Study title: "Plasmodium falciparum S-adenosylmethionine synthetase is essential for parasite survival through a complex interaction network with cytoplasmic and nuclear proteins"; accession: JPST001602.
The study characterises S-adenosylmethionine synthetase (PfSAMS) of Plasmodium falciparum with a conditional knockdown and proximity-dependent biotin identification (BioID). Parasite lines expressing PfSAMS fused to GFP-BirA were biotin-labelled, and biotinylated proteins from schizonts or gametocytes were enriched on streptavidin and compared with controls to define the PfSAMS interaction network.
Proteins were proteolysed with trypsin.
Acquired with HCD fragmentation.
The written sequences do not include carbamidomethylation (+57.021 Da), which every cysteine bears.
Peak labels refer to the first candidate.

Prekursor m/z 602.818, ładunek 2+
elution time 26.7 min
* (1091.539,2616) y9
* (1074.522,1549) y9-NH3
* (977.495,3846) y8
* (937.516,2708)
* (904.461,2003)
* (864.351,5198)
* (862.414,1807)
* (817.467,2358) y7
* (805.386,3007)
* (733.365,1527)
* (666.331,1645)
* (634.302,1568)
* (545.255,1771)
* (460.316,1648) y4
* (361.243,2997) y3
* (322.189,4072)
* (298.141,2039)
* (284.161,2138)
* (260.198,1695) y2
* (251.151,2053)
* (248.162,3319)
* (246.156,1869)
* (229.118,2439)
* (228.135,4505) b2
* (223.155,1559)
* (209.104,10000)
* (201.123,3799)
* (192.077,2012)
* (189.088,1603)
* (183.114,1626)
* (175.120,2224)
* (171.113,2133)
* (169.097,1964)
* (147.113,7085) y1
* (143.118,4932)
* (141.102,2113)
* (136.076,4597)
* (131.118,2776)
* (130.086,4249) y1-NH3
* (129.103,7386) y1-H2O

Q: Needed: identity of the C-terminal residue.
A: Lysine (K)

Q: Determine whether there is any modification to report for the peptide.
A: None.

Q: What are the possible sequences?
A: INCDEIVTLK (confidence 0.99)